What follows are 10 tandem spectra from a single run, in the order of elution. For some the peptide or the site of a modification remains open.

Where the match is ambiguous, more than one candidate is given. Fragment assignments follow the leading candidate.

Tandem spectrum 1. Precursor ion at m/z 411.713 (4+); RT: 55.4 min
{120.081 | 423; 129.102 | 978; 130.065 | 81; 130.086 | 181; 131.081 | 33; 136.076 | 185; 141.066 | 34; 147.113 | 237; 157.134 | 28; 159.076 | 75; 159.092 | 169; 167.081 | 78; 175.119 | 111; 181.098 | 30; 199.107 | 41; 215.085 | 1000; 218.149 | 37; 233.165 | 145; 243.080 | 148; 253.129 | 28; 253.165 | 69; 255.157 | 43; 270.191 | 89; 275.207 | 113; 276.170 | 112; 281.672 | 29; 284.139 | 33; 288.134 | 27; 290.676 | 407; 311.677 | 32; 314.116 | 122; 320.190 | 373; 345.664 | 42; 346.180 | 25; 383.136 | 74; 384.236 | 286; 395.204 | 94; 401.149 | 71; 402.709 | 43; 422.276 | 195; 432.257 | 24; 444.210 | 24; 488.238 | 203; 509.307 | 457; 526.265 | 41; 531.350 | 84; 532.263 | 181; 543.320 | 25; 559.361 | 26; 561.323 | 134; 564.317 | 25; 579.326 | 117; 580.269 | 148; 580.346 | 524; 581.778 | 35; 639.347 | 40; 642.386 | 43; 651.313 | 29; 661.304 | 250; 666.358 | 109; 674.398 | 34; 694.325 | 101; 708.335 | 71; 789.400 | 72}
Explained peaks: 175.119 -> y1 | 346.180 -> y3 | 532.263 -> y4 | 661.304 -> y5 | 789.400 -> y6 | 395.204 -> y6 2+ | 488.238 -> y8 2+ | 270.191 -> b2 | 384.236 -> b3 | 253.165 -> b2-NH3 | 159.092 -> imm W
Proposed peptide: LRNPWGEKEWNGR at M+2
Chance of being right: 0.99
Monoisotopic mass: 1640.8172 Da; Neutral mass: 1642.823 Da (M+2 peak)

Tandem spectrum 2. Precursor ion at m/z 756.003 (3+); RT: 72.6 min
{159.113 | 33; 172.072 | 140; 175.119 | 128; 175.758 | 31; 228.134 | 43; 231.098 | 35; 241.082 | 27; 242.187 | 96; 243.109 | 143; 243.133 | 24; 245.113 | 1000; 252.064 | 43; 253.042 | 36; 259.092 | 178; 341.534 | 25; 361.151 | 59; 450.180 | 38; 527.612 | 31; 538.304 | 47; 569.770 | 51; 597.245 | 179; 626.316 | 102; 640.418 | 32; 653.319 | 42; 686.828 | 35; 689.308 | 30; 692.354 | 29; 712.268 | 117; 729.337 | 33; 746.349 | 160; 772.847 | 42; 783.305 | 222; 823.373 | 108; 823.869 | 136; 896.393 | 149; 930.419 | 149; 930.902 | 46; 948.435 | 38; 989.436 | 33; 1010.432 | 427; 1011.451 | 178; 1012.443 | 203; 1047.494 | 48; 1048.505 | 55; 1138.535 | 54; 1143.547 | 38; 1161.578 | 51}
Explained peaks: 175.119 -> y1 | 538.304 -> y4 | 653.319 -> y5 | 729.337 -> y12 2+ | 772.847 -> y13 2+ | 823.373 -> y14 2+ | 930.419 -> y16 2+ | 172.072 -> b2 | 243.109 -> b3 | 823.869 -> y14 2+ 13C
Proposed peptide: GNAYDVTSGKEC(cam)C(cam)GLDYVTR at M+1
Chance of being right: 0.90
Monoisotopic mass: 2263.9838 Da; Neutral mass: 2264.987 Da (M+1 peak)

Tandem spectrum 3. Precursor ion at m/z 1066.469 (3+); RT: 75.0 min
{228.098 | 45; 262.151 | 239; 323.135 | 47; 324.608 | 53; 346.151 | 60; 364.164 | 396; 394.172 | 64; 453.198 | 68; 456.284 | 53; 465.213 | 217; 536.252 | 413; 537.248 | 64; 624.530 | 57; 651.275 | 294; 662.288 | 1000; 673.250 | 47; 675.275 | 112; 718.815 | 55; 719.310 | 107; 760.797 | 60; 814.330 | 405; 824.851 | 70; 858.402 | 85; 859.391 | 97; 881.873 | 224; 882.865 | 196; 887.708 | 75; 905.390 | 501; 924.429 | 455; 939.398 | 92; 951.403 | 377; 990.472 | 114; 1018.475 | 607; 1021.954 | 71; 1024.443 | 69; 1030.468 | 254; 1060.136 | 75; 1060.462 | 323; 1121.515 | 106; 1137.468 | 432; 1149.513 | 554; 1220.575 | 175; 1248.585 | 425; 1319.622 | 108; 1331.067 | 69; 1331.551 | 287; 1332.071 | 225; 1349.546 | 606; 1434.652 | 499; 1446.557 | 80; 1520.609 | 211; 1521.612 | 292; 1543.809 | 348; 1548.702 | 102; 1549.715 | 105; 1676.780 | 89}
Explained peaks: 364.164 -> y3 | 465.213 -> y4 | 536.252 -> y5 | 651.275 -> y6 | 814.330 -> y7 | 951.403 -> y8 | 1137.468 -> y10 | 1349.546 -> y12 | 675.275 -> y12 2+ | 1520.609 -> y14 | 760.797 -> y14 2+ | 824.851 -> y15 2+ | 881.873 -> y16 2+ | 939.398 -> y17 2+ | 1024.443 -> y19 2+ | 662.288 -> b5 | 719.310 -> b6 | 905.390 -> b7 | 453.198 -> b7 2+ | 1018.475 -> b8 | 1149.513 -> b9 | 1248.585 -> b10 | 1319.622 -> b11 | 1434.652 -> b12 | 1548.702 -> b13 | 1676.780 -> b14 | 924.429 -> b16 2+ | 1030.468 -> b18 2+ | 1331.067 -> b23 2+ | 1446.557 -> y13-NH3 | 323.135 -> b5-NH3 2+ | 858.402 -> b15-H2O 2+ | 1021.954 -> b18-NH3 2+ | 1121.515 -> a9 | 1060.136 -> parent-H2O 3+ | 1060.462 -> parent-NH3 3+ | 1521.612 -> y14 13C | 1549.715 -> b13 13C
Proposed peptide: RFENDGWLMVADNKGNPDGEHYDATC(cam)GK at M+1
Chance of being right: 0.99
Monoisotopic mass: 3195.3774 Da; Neutral mass: 3196.385 Da (M+1 peak)

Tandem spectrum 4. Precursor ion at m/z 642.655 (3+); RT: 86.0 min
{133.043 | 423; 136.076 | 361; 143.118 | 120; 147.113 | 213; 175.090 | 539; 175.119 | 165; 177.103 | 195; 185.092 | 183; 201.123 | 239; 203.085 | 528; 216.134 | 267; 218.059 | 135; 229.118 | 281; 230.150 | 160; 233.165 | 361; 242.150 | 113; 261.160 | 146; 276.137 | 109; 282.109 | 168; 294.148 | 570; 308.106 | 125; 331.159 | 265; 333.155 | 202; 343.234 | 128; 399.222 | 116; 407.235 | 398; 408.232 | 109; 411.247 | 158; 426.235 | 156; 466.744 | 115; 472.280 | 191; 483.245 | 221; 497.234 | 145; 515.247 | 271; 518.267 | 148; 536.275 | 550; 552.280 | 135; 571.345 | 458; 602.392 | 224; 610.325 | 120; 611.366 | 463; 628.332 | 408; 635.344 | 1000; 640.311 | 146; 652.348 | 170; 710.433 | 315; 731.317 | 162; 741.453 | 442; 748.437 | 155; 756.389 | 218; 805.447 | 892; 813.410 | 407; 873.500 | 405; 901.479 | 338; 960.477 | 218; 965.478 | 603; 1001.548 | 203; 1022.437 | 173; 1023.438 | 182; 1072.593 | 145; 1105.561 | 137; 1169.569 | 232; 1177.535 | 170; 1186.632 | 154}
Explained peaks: 175.119 -> y1 | 411.247 -> y3 | 611.366 -> y5 | 710.433 -> y6 | 873.500 -> y7 | 1001.548 -> y8 | 1072.593 -> y9 | 1186.632 -> y10 | 203.085 -> b2 | 175.090 -> a2 | 133.043 -> imm C(cam) | 136.076 -> imm Y
Proposed peptide: AMVEC(cam)FNAQYVSLHVR at M+2
Chance of being right: 0.90
Monoisotopic mass: 1922.9131 Da; Neutral mass: 1924.943 Da (M+2 peak)

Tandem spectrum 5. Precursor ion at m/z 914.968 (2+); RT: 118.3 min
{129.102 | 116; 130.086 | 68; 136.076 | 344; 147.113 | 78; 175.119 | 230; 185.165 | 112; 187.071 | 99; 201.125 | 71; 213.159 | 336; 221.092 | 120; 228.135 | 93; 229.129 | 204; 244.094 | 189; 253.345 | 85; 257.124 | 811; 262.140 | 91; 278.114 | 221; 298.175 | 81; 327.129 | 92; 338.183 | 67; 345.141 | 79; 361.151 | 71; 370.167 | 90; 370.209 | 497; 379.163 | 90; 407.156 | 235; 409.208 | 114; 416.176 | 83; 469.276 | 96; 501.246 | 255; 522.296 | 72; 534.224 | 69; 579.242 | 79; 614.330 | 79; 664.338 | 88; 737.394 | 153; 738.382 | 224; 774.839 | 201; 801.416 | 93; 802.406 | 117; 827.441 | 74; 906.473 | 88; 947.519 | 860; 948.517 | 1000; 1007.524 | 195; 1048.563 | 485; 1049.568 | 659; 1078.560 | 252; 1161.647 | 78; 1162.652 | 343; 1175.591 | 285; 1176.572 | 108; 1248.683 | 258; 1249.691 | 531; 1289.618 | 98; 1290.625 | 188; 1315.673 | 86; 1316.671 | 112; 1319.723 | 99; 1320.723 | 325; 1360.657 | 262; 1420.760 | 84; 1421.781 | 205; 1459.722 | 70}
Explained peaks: 175.119 -> y1 | 338.183 -> y2 | 501.246 -> y3 | 614.330 -> y4 | 827.441 -> y6 | 1175.591 -> y9 | 1289.618 -> y10 | 1360.657 -> y11 | 1459.722 -> y12 | 257.124 -> b3 | 370.209 -> b4 | 469.276 -> b5 | 229.129 -> a3 | 136.076 -> imm Y
Proposed peptide: (carb)-GGVIVANGYQNVIYYR
Chance of being right: 0.85
Other possibilities: anything else - 0.15
Monoisotopic mass: 1827.9268 Da; Neutral mass: 1827.921 Da

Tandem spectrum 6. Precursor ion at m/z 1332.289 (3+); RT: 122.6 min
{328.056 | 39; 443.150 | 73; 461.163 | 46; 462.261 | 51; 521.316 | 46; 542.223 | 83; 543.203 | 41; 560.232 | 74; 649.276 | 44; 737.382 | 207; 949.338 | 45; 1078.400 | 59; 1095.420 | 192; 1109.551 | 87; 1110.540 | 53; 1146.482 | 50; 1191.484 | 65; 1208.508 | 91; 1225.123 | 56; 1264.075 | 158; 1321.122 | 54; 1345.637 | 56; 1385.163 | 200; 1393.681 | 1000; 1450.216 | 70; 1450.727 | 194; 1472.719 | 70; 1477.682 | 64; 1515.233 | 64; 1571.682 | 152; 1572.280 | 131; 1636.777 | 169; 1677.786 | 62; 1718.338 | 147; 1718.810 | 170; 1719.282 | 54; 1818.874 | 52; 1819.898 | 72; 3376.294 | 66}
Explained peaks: 462.261 -> y4 | 737.382 -> y6 | 1109.551 -> y10 | 1472.719 -> y13 | 1818.874 -> y16 | 1393.681 -> y25 2+ | 1450.216 -> y26 2+ | 461.163 -> b5 | 560.232 -> b6 | 1095.420 -> b10 | 1208.508 -> b11 | 1385.163 -> y25-NH3 2+ | 443.150 -> b5-H2O | 542.223 -> b6-H2O | 543.203 -> b6-NH3 | 949.338 -> b9-NH3 | 1078.400 -> b10-NH3 | 1191.484 -> b11-NH3 | 1450.727 -> y26 2+ 13C
Proposed peptide: SGNSDVYENEIPGGQYTNLHFQAYSLGLSDQFSDIK at M+1
Chance of being right: 0.85
Other possibilities: anything else - 0.15
Monoisotopic mass: 3992.8341 Da; Neutral mass: 3993.845 Da (M+1 peak)

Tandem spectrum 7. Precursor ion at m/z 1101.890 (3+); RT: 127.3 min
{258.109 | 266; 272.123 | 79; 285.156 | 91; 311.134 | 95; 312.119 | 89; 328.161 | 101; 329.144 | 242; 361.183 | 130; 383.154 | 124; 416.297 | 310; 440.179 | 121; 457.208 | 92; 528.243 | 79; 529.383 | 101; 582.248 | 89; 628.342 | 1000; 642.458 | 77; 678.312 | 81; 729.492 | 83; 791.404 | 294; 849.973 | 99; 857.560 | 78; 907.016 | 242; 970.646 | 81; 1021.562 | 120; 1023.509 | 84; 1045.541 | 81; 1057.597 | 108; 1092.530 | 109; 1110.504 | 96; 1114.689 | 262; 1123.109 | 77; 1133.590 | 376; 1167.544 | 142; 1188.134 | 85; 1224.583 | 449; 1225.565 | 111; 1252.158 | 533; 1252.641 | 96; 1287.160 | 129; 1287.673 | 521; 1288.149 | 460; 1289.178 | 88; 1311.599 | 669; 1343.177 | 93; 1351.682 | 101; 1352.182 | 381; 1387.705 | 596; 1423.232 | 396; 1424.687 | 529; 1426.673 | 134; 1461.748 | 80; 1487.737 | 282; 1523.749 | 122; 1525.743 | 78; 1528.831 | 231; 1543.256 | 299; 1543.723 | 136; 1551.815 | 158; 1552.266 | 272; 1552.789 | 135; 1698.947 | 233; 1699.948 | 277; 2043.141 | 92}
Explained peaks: 416.297 -> y3 | 529.383 -> y4 | 642.458 -> y5 | 729.492 -> y6 | 857.560 -> y7 | 970.646 -> y8 | 1114.689 -> y10 | 1528.831 -> y14 | 1698.947 -> y16 | 849.973 -> y16 2+ | 1021.562 -> y19 2+ | 1287.160 -> y24 2+ | 1351.682 -> y25 2+ | 328.161 -> b3 | 457.208 -> b4 | 528.243 -> b5 | 1343.177 -> y25-NH3 2+ | 311.134 -> b3-NH3 | 440.179 -> b4-NH3 | 582.248 -> b6-NH3 | 1352.182 -> y25 2+ 13C | 1699.948 -> y16 13C
Proposed peptide: AQQEAAEAEEMATELGLGNNEGSLQSLILKR at M+3
Chance of being right: 0.98
Monoisotopic mass: 3299.6303 Da; Neutral mass: 3302.648 Da (M+3 peak)

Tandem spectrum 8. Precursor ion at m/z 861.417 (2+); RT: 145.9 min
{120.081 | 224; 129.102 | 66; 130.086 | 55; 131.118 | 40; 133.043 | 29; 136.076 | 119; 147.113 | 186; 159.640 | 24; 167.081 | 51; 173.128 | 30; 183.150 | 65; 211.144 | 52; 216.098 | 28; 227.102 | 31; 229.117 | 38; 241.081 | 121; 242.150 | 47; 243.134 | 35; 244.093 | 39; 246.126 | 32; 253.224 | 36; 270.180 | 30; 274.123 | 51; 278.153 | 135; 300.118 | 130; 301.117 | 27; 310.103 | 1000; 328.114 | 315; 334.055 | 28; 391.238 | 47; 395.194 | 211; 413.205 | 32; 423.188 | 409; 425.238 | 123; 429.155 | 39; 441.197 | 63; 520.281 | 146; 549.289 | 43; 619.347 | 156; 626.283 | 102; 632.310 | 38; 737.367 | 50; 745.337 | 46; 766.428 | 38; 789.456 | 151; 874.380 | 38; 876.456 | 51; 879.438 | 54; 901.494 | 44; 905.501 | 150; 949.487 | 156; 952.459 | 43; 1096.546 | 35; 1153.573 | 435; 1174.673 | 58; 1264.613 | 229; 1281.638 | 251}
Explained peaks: 147.113 -> y1 | 278.153 -> y2 | 391.238 -> y3 | 520.281 -> y4 | 619.347 -> y5 | 789.456 -> y7 | 949.487 -> y8 | 1096.546 -> y9 | 1153.573 -> y10 | 1281.638 -> y11 | 241.081 -> b2 | 328.114 -> b3 | 441.197 -> b4 | 626.283 -> b6 | 129.102 -> y1-H2O | 130.086 -> y1-NH3 | 1264.613 -> y11-NH3 | 632.310 -> y11-H2O 2+ | 310.103 -> b3-H2O | 423.188 -> b4-H2O | 300.118 -> a3 | 413.205 -> a4 | 229.117 -> internal VE | 242.150 -> internal IQ | 243.134 -> internal EI | 270.180 -> internal GIV | 120.081 -> imm F | 133.043 -> imm C(cam)
Proposed peptide: (fo)-DPSIQGFC(cam)GIVEIMK
Chance of being right: 0.90
Monoisotopic mass: 1720.8164 Da; Neutral mass: 1720.819 Da

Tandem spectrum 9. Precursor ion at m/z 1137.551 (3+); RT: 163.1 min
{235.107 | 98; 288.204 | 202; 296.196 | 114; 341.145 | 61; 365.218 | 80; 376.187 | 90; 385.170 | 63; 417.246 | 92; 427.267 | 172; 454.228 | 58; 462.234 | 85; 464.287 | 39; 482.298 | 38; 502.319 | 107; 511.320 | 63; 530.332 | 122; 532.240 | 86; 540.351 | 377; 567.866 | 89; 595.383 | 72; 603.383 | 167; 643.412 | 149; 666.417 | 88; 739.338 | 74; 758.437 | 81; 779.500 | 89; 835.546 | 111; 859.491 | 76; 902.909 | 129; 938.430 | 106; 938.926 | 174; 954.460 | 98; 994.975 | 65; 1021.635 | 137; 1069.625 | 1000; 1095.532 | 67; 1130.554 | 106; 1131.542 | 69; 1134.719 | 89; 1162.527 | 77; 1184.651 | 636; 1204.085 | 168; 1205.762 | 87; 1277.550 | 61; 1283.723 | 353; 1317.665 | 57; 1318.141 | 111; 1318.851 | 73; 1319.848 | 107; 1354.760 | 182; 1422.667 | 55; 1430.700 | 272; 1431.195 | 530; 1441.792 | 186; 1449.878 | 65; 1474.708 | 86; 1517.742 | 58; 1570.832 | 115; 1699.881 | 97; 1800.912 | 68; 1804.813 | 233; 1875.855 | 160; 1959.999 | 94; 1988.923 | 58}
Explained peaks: 462.234 -> y3 | 739.338 -> y5 | 1162.527 -> y8 | 1277.550 -> y9 | 1804.813 -> y14 | 902.909 -> y14 2+ | 1875.855 -> y15 | 938.430 -> y15 2+ | 1988.923 -> y16 | 994.975 -> y16 2+ | 1130.554 -> y19 2+ | 1204.085 -> y20 2+ | 1317.665 -> y22 2+ | 1430.700 -> y24 2+ | 1517.742 -> y26 2+ | 376.187 -> b3 | 1474.708 -> b26 2+ | 532.240 -> b5-H2O | 1131.542 -> parent-NH3 3+ | 341.145 -> internal PEN | 454.228 -> internal PENL | 938.926 -> y15 2+ 13C | 1431.195 -> y24 2+ 13C
Proposed peptide: LDFSSPENLFASLIAPTSNKDFFENYWEK at M+1
Chance of being right: 0.60
Other possibilities: LDFSSPEN(deam)LFASLIAPTSNKDFFENYWEK - 0.30
Neutral mass: 3409.631 Da (M+1 peak)

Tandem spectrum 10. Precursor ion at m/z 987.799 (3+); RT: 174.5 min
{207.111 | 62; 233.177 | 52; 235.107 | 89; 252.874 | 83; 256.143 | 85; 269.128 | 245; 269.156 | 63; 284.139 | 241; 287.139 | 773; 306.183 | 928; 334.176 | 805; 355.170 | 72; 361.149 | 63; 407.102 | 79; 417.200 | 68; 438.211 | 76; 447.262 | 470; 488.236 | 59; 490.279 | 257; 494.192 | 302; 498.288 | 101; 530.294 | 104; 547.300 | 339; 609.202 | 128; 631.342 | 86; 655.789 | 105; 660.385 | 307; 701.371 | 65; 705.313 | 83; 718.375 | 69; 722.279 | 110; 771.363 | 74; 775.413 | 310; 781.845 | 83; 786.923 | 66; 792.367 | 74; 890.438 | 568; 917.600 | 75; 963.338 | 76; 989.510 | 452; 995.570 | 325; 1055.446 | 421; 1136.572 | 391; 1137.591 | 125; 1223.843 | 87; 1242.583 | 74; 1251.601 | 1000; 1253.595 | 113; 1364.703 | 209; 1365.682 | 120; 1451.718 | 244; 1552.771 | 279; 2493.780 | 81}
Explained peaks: 490.279 -> y4 | 547.300 -> y5 | 660.385 -> y6 | 775.413 -> y7 | 890.438 -> y8 | 989.510 -> y9 | 1136.572 -> y10 | 1251.601 -> y11 | 1364.703 -> y12 | 1451.718 -> y13 | 1552.771 -> y14 | 334.176 -> b2 | 447.262 -> b3 | 1055.446 -> b8 | 530.294 -> b4-H2O | 631.342 -> b5-H2O | 306.183 -> a2 | 256.143 -> internal PW-CO | 284.139 -> internal PW | 407.102 -> internal C(cam)MD | 417.200 -> internal TSID
Proposed peptide: (cam)-YIITTC(cam)MDPWATSIDFVDDLGAIMR
Chance of being right: 0.70
Other possibilities: anything else - 0.30
Neutral mass: 2960.375 Da

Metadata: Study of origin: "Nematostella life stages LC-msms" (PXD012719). This one is from Nematostella vectensis. The sample was digested using trypsin. Spectra were acquired by HCD fragmentation; the instrument was Q Exactive.